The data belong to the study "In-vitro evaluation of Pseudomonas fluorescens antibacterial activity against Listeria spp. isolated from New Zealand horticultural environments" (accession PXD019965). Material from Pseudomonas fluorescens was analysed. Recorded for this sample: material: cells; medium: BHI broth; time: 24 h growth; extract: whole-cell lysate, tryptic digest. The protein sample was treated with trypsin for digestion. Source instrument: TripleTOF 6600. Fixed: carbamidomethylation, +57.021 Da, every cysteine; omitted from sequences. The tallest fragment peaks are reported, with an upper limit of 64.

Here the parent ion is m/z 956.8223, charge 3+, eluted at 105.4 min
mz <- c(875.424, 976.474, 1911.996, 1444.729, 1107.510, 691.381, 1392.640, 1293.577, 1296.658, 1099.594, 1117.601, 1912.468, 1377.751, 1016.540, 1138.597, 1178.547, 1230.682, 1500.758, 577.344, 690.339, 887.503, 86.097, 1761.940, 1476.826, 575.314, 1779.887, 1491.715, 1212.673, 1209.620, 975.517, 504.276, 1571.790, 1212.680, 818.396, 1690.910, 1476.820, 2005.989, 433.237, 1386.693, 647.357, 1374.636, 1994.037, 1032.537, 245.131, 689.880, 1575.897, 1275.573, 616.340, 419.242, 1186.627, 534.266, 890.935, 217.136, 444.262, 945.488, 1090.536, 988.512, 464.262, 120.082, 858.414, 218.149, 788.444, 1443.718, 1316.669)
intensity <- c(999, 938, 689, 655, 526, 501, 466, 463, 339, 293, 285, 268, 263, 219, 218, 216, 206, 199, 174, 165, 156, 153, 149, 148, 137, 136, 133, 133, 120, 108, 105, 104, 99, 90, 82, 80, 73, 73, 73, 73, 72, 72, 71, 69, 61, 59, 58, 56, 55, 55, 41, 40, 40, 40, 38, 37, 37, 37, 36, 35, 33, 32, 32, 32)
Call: ALHAAINPVETLFVVDAMTGQDAANTAK
Assignment confidence: confident, 99%
Modified residues: none; Theoretical neutral mass: 2867.4487 Da; Error: -1.3 ppm; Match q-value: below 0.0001; Species: Pseudomonas fluorescens; Observed mass: 2867.445 Da; Order taken from the database: A1-A5, N25-T26, A27-K28
What each peak is: 218.149: y2 | 433.237: y4 | 504.276: y5 | 575.314: y6 | 690.339: y7 | 818.396: y8 | 875.424: y9 | 976.474: y10 | 1107.510: y11 | 1178.547: y12 | 1293.577: y13 | 1392.640: y14 | 1491.715: y15 | 464.262: b5 | 577.344: b6 | 691.381: b7 | 788.444: b8 | 887.503: b9 | 444.262: b9 2+ | 1016.540: b10 | 1117.601: b11 | 1230.682: b12 | 1377.751: b13 | 1476.820: b14 | 1575.897: b15 | 1690.910: b16 | 1761.940: b17 | 1994.037: b19 | 1275.573: y13-H2O | 1374.636: y14-H2O | 1099.594: b11-H2O | 1212.673: b12-H2O | 988.512: b19-H2O 2+ | 1209.620: b24-H2O 2+ | 86.097: immonium L/I | 120.082: immonium F